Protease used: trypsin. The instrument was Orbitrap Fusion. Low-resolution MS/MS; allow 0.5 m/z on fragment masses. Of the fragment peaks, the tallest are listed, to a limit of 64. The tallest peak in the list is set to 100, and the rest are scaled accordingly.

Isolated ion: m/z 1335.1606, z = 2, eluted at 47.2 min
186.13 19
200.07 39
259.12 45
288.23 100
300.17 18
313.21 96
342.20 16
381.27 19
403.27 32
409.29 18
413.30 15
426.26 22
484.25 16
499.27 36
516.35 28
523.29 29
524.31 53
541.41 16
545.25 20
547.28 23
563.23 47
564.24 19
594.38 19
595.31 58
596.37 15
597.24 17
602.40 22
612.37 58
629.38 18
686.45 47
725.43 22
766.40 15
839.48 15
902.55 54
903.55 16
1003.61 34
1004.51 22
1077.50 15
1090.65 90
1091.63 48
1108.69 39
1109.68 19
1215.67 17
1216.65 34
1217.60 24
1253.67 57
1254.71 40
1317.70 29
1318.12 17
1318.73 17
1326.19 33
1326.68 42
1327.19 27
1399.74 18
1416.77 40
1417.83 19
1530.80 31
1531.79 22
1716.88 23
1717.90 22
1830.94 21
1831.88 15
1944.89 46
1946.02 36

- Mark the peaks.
  288.23: y2 +LR
403.27: y3 +D
516.35: y4 +L
629.38: y5 +L
686.45: y6 +G
902.55: y8 +SE
1003.61: y9 +T
1090.65: y10 +S
1416.77: y12 +YY
1530.80: y13 +N
1716.88: y15 +GE
1830.94: y16 +N
1944.89: y17 +N
200.07: b2 +QA
313.21: b3 +L
426.26: b4 +I
541.41: b5 +D
612.37: b6 +A
725.43: b7 +I
839.48: b8 +N
409.29: b4-NH3
523.29: b5-H2O
524.31: b5-NH3
594.38: b6-H2O
595.31: b6-NH3
1253.67: y11 or b12
1399.74: y12-NH3 or b13-NH3
1326.19: parent-H2O 2+
596.37: b6-NH3 iso1
903.55: y8 iso1
1004.51: y9 iso1
1091.63: y10 iso1
1417.83: y12 iso1
1531.79: y13 iso1
1717.90: y15 iso1
1831.88: y16 iso1
1946.02: y17 iso1

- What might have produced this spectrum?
  - QALIDAINNGENYYSTSEGLLDLR (confident)

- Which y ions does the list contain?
  y2, y3, y4, y5, y6, y8, y9, y10, y12, y13, y15, y16 and y17.